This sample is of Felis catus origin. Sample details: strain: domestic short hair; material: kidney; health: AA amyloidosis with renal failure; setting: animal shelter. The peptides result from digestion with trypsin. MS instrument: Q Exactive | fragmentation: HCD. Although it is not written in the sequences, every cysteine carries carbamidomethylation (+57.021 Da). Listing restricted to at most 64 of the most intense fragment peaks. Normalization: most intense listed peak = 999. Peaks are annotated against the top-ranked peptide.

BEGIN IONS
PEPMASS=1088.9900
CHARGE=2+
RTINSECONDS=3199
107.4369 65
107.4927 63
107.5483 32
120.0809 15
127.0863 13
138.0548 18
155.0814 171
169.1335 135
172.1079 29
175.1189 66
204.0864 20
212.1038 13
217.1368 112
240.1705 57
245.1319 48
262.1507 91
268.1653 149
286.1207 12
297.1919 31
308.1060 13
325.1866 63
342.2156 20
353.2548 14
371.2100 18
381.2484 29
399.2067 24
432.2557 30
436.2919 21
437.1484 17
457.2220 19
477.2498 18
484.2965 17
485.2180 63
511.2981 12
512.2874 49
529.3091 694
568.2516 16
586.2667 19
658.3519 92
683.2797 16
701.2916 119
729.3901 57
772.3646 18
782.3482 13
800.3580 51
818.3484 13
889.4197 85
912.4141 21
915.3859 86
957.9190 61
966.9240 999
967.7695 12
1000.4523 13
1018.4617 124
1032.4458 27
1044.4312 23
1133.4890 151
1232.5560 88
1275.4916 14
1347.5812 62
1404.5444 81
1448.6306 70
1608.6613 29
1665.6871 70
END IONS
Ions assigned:
internal PG-CO: 127.0863
internal PG: 155.0814
y1: 175.1189
a2: 217.1368
b2: 245.1319
y2: 262.1507
internal PGL: 268.1653
internal MPG: 286.1207
internal PGLG: 325.1866
a4: 371.2100
b4: 399.2067
y4: 432.2557
a5: 484.2965
internal PGLGC: 485.2180
y5-H2O: 511.2981
b5: 512.2874
y5: 529.3091
internal PGLGCT: 586.2667
y6: 658.3519
y7: 729.3901
y8: 889.4197
y18-H2O 2+: 957.9190
y18 2+: 966.9240
y9-H2O: 1000.4523
y9: 1018.4617
y19 2+: 1032.4458
y10: 1133.4890
y11: 1232.5560
y12: 1347.5812
y13: 1448.6306
y14: 1608.6613
y15: 1665.6871
Matches:
1) LMPGLGCTDVDECAEPGLSR: very strong, 99%
Modifications: only the fixed ones; Elemental formula: C88H145N25O33S3; Precursor mass error: +2.6 ppm; Matched intensity: 76%; Cleavages seen: 17 of 19; Taxon: Felis catus; Observed mass: 2175.965 Da; Order not fixed by the main ion series: P3-G4, G17-L18